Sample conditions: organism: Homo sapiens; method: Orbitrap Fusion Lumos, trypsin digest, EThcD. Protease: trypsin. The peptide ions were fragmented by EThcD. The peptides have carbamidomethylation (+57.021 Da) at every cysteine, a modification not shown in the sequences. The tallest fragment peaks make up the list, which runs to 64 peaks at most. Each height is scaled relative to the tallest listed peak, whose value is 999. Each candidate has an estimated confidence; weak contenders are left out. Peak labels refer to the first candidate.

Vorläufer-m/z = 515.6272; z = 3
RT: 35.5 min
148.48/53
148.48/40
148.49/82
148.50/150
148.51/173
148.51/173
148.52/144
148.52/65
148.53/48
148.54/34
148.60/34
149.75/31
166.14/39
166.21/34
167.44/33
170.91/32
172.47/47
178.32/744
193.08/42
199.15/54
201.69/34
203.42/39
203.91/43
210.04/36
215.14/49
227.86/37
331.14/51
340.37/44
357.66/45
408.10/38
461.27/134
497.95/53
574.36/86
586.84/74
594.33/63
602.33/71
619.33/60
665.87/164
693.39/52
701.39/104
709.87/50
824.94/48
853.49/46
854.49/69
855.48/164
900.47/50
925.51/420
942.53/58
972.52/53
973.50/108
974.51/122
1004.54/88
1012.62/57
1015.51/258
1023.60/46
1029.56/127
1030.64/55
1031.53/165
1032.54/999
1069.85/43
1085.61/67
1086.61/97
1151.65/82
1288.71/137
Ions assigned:
| m/z | ion |
|---|---|
| 665.87 | y12²⁺ |
| 693.39 | z6 |
| 972.52 | z9 |
| 1085.61 | z10 |
| 215.14 | b2 |
| 461.27 | c4 |
| 574.36 | c5 |
| 853.49 | c8 |
| 1023.60 | c10 |
| 1151.65 | c11 |
| 1288.71 | c12 |
Peptide candidates:
- TIQTLAAHGIQHVR | 90%
Mods: none
Formula: C67H113N23O19
Calculated monoisotopic mass: 1543.8583 Da
Precursor error: +0.9 ppm
Explained intensity: 14%
Bond coverage: 7 of 13
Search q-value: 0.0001
Measured neutral mass: 1543.860 Da